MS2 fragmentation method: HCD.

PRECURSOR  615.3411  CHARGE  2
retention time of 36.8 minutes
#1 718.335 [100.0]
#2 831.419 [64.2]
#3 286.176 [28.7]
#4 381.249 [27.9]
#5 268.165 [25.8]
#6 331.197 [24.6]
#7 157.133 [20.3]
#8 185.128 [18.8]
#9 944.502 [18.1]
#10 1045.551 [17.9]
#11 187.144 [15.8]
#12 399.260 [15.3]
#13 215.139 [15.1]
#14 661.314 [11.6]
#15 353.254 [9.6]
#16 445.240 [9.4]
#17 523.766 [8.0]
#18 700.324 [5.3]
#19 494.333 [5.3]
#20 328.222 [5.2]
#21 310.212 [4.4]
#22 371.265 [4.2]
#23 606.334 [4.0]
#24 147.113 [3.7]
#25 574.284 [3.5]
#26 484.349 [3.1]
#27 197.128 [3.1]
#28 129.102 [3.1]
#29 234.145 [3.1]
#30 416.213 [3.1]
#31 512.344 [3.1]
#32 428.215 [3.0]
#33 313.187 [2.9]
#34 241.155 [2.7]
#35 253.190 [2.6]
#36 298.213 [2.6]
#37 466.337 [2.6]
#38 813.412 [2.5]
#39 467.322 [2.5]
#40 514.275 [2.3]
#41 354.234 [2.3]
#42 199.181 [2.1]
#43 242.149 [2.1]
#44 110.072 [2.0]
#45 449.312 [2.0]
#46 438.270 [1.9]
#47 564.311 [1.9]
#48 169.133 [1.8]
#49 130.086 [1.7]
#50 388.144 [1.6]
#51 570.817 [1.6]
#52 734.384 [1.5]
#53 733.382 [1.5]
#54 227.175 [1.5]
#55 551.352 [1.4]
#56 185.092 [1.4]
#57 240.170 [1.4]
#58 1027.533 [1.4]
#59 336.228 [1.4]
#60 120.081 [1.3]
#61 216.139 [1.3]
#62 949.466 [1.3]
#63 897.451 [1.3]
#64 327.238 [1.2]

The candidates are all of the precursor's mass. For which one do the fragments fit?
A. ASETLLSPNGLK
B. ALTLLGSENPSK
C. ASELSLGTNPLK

The answer is ALTLLGSENPSK, option B. b and y ions matched in the spectrum: 1 for A, 15 for B and 1 for C.

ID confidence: almost certain
Marked peaks:
* 129.102 = y(1)-H2O
* 130.086 = y(1)-NH3
* 147.113 = y(1)
* 157.133 = a(2)
* 185.092 = internal PS
* 185.128 = b(2)
* 187.144 = internal LT-CO
* 197.128 = internal LT-H2O
* 199.181 = internal LL-CO
* 215.139 = internal LT
* 216.139 = internal LT isotope
* 227.175 = internal LL
* 234.145 = y(2)
* 268.165 = b(3)-H2O
* 286.176 = b(3)
* 310.212 = internal LTL-H2O
* 313.187 = y(3)-H2O
* 328.222 = internal LTL
* 331.197 = y(3)
* 371.265 = a(4)
* 381.249 = b(4)-H2O
* 388.144 = internal GSEN
* 399.260 = b(4)
* 416.213 = y(8) 2+
* 428.215 = y(4)-NH3
* 445.240 = y(4)
* 484.349 = a(5)
* 494.333 = b(5)-H2O
* 512.344 = b(5)
* 514.275 = y(10)-H2O 2+
* 551.352 = b(6)-H2O
* 570.817 = y(11)-H2O 2+
* 574.284 = y(5)
* 606.334 = prec-H2O 2+
* 661.314 = y(6)
* 700.324 = y(7)-H2O
* 718.335 = y(7)
* 813.412 = y(8)-H2O
* 831.419 = y(8)
* 944.502 = y(9)
* 1027.533 = y(10)-H2O
* 1045.551 = y(10)